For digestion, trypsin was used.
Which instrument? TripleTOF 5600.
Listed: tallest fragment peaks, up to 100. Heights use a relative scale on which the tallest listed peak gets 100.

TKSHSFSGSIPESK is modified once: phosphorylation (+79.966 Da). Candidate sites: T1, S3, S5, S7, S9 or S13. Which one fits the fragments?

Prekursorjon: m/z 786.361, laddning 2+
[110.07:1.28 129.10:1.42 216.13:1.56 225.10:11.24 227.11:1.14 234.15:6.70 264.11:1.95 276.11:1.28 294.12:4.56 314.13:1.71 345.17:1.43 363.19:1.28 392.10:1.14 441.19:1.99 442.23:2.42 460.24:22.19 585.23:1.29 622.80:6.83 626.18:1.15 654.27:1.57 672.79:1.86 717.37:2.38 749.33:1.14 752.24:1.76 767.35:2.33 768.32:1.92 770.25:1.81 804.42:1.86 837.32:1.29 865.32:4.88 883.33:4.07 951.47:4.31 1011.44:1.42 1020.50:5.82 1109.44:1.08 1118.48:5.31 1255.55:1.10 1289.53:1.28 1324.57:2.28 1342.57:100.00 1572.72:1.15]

TKSHS[Phospho]FSGSIPESK, with S5 as the site. The site that agrees with y10 at 1118.48 and y11 at 1255.55 is S5 and not S3. The signal assigned to b6 at 768.32, y8 at 804.42 and y9 at 951.47 is compatible with S5 and not with S7. y10 at 1118.48, y11 at 1255.55 and y12 at 1342.57 can be matched with the modification on S5, but not with it on T1.

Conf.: almost certain, 98%
Ions assigned: 1342.57 y12 | 460.24 y4 | 225.10 internal SH | 622.80 y12-H3PO4++ | 234.15 y2 | 1020.50 y10-H3PO4 | 1118.48 y10 | 951.47 y9 | 442.23 y4-H2O | 717.37 y7 | 1324.57 y12-H2O | 768.32 b6 | 804.42 y8 | 314.13 internal PES | 216.13 y2-H2O | 345.17 y3-H2O | 837.32 b7-H2O | 110.07 imm(H) | 363.19 y3 | 227.11 internal PE | 392.10 internal SHS[Phospho] | 1255.55 y11